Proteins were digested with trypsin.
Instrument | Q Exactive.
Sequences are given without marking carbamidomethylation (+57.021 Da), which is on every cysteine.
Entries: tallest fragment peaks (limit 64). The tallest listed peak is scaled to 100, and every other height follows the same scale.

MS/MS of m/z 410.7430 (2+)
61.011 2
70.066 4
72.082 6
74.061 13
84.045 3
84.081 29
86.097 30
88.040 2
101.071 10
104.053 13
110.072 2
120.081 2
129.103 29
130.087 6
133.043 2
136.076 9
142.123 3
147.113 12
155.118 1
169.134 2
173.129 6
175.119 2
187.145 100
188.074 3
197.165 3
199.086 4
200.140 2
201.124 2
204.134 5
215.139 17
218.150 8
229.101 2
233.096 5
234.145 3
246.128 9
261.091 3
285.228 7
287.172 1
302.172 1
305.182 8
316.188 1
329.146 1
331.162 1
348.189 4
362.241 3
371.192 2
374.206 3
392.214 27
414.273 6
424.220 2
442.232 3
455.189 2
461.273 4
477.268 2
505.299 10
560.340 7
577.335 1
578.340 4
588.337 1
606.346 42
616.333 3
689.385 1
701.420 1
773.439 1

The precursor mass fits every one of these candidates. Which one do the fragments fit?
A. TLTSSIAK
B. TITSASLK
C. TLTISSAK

C
Count of matched b and y ions: 6 for A, 5 for B and 8 for C.

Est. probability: 0.99
Peak labels: a1 (74.06) | immonium K-17 (84.08) | immonium L/I (86.10) | y1-18 (129.10) | y1-17 (130.09) | y1 (147.11) | a2 (187.15) | y2-18 (200.14) | y2-17 (201.12) | b2 (215.14) | y2 (218.15) | y3-18 (287.17) | TIS internal (302.17) | y3 (305.18) | b3 (316.19) | y4-18 (374.21) | y4 (392.21) | y5 (505.30) | y6-18 (588.34) | y6 (606.35) | y7-18 (701.42)
Likely co-fragmented peptide: MEVLNSK (2+, m/z 410.72): y2 (234.15) | b2 (261.09) | y3 (348.19) | y4 (461.27) | y5 (560.34) | y6 (689.39)